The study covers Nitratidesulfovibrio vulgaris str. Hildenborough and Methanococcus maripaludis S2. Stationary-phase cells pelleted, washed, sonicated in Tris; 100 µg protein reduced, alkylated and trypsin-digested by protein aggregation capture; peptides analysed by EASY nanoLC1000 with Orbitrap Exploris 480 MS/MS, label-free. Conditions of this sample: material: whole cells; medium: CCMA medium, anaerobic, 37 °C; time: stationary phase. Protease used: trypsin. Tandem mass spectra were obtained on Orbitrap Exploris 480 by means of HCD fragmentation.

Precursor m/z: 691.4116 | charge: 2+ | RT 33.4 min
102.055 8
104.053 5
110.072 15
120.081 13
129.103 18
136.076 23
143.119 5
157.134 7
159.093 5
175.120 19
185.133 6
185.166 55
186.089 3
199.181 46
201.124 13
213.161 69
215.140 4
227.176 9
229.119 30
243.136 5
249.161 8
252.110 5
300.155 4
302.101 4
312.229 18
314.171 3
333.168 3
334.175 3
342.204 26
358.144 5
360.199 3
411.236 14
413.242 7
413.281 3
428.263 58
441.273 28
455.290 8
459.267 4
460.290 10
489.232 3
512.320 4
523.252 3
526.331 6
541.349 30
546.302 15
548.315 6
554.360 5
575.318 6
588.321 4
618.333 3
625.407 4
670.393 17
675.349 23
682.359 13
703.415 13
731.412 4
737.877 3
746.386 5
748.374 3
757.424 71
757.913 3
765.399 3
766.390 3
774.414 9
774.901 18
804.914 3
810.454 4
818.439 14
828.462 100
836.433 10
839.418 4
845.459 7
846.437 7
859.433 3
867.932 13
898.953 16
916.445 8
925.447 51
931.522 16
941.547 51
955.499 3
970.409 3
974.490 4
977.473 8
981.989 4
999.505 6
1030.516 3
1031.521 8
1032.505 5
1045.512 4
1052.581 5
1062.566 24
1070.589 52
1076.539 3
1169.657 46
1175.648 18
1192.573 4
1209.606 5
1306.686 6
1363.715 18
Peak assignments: 175.12 = y1 +R, 428.26 = y4 +PGV, 541.35 = y5 +I, 670.39 = y6 +E, 757.42 = y7 +S, 828.46 = y8 +A, 941.55 = y9 +L, 1070.59 = y10 +E, 1169.66 = y11 +V, 213.16 = b2 +VI, 312.23 = b3 +V, 441.27 = b4 +E, 554.36 = b5 +L, 411.24 = y4-NH3, 810.45 = y8-H2O, 1052.58 = y10-H2O, 185.17 = a2, 413.28 = a4, 201.12 = int. VE-CO, 215.14 = int. EL-CO, 229.12 = int. VE, 243.14 = int. EL, 314.17 = int. ELA, 342.20 = int. IVE, 413.24 = int. VELA, 455.29 = int. IVEL, 102.06 = E immonium
Proposed peptide: VIVELASEIPGVR, probability 99%
Modified residues: none | Molecular formula: C62H108N16O19 | Precursor mass error: +7.9 ppm | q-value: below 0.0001 | Protein match: NADP oxidoreductase, coenzyme F420-dependent (MMP1550, Q6LX04) | Measured neutral mass: 1380.809 Da | Order not fixed by the main ion series: V1-I2, P10-V12